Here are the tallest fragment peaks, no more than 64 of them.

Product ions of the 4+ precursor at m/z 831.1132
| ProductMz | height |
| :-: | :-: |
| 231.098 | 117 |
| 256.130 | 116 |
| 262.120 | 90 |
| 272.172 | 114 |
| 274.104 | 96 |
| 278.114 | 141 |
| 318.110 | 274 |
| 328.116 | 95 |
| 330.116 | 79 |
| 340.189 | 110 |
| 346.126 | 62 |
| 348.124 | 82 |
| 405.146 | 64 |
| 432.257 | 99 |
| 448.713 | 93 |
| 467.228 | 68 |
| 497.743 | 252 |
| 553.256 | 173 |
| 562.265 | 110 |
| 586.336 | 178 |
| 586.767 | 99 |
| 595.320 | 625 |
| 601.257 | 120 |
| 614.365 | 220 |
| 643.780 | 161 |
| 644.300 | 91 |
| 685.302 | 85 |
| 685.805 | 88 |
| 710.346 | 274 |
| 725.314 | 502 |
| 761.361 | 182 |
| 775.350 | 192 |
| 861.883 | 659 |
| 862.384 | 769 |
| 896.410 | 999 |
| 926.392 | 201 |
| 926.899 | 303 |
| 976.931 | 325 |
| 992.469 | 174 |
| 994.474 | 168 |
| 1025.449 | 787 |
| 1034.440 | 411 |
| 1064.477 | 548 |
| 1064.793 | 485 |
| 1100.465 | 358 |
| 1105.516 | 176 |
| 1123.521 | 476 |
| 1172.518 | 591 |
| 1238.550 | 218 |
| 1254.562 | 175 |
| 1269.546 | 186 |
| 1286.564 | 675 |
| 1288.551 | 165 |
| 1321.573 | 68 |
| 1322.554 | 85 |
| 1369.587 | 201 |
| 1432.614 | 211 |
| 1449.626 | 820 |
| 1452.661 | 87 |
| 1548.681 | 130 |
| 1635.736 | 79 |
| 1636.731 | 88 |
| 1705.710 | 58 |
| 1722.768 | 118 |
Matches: {"MGESSLRNFTMDTESSVYNFEGEDYREK": 0.99}
Elemental formula: C140H209N37O53S2; Calculated mass: 3320.4238 Da; Mass error: -0.0 ppm; Source protein: SWI/SNF-related matrix-associated actin-dependent regulator of chromatin subfamily A member 5 (Smarca5, Q91ZW3); Protein positions: 694-721; Measured neutral mass: 3320.424 Da; Residues whose order the peaks leave open: M1-E3, S5-R7, N8-T10, G22-E23, R26-K28
Fragment matches:
- y7, 896.410
- y11, 1449.626
- y8, 1025.449
- y14(2+) 13C, 862.384
- y10, 1286.564
- y14(2+), 861.883
- y4, 595.320
- y9, 1172.518
- y11(2+), 725.314
- b10, 1123.521
- y17(2+), 1034.440
- y16(2+), 976.931
- y15(2+) 13C, 926.899
- b3, 318.110
- y5, 710.346
- y11-NH3, 1432.614
- b12, 1369.587
- y15(2+), 926.392
- y10-NH3, 1269.546
- b7, 761.361
- b10-H2O, 1105.516
- b11, 1254.562
- b10-H2O(2+), 553.256
- y10(2+), 643.780
- int. YN, 278.114
- y12, 1548.681
- y14, 1722.768
- int. TE, 231.098
- b10(2+), 562.265
- y9(2+), 586.767
- y3, 432.257
- int. GES, 274.104
- int. DTE-H2O, 328.116
- y7(2+), 448.713
- int. NF, 262.120
- b12(2+) 13C, 685.805
- y13 13C, 1636.731
- b12(2+), 685.302
- int. TMD, 348.124
- y13, 1635.736
- b4, 405.146
- int. DTE, 346.126
- y14-NH3, 1705.710

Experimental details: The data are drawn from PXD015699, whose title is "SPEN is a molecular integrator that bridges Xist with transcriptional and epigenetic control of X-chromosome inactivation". organism=Mus musculus. Sample conditions: material: nuclear extract; extract: GFP-trap immunoprecipitate. Protein digestion was performed with trypsin. MS instrument: Q Exactive HF-X | fragmentation: HCD.